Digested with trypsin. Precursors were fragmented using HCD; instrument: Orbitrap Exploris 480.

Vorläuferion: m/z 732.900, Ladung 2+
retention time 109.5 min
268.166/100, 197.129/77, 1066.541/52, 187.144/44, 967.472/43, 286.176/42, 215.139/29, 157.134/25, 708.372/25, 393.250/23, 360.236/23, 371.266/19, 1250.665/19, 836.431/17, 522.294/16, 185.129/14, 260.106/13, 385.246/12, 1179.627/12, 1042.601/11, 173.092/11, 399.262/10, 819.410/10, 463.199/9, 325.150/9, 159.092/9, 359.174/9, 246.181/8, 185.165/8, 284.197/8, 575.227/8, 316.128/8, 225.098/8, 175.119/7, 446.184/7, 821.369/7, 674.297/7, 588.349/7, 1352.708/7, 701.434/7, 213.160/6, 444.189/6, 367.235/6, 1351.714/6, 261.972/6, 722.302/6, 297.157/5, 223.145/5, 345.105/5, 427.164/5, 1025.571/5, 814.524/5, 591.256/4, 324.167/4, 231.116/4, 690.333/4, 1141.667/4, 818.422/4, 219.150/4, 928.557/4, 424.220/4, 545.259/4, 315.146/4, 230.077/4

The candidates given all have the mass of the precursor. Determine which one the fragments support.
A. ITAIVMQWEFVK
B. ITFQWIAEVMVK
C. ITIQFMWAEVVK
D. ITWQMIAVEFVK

A fits best. Matched b and y ions: 13 for A, 4 for B, 4 for C and 6 for D.

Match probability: 99%
Annotated peaks: 246.181 y2, 393.250 y3, 522.294 y4, 708.372 y5, 836.431 y6, 967.472 y7, 1066.541 y8, 1179.627 y9, 1250.665 y10, 1351.714 y11, 215.139 b2, 286.176 b3, 399.262 b4, 818.422 y6-H2O, 819.410 y6-NH3, 197.129 b2-H2O, 268.166 b3-H2O, 187.144 a2, 371.266 a4, 157.134 int. AI-CO, 173.092 int. TA, 185.129 int. AI, 185.165 int. IV-CO, 213.160 int. IV, 231.116 int. VM, 260.106 int. MQ, 284.197 int. AIV, 315.146 int. QW, 316.128 int. WE, 359.174 int. VMQ, 385.246 int. TAIV, 444.189 int. QWE, 446.184 int. MQW, 463.199 int. WEF, 575.227 int. MQWE, 591.256 int. QWEF, 159.092 Imm-W, 1352.708 y11 13C